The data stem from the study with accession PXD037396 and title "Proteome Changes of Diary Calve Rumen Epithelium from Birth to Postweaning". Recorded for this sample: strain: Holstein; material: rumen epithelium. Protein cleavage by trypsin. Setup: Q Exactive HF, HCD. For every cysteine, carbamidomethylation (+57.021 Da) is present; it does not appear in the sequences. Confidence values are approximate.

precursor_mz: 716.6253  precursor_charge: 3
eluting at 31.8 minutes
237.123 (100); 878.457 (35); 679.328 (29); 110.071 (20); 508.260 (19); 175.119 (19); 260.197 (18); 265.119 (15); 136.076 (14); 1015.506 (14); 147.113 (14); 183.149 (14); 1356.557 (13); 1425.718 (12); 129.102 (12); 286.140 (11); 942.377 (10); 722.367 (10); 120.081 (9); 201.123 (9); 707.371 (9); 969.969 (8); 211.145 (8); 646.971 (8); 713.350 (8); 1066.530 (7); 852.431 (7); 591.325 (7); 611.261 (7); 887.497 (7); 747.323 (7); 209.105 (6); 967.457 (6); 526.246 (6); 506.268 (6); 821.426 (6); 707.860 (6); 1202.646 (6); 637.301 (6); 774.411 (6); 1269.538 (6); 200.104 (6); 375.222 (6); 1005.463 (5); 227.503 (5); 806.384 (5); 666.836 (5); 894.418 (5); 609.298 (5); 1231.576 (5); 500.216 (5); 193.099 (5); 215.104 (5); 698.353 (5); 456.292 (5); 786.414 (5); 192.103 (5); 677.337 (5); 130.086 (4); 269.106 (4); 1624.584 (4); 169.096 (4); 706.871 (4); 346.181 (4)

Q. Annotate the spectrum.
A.
y1 +K	147.113
y2 +I	260.197
y3 +D	375.222
y4 +M	506.268
y5 +M	637.301
y7 +QE	894.418
y10 +SCQ	1269.538
y11 +S	1356.557
y12++ +H	747.323
y16++	942.377
b2 +TY	265.119
y1-H2O	129.102
y1-NH3	130.086
b14-H2O	1624.584
a2	237.123
imm H	110.071
imm Y	136.076

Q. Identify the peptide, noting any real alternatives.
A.
  TYAGMMHSSCQQEMMDIK (near certain, 99%)
Probably mixed in: LPPEEASPYVVDHGESGPLR, 3+, precursor 717.02. Ions: y1 175.119, b2 211.145, y8 852.431, y9 967.457, y10 1066.530, y13 1425.718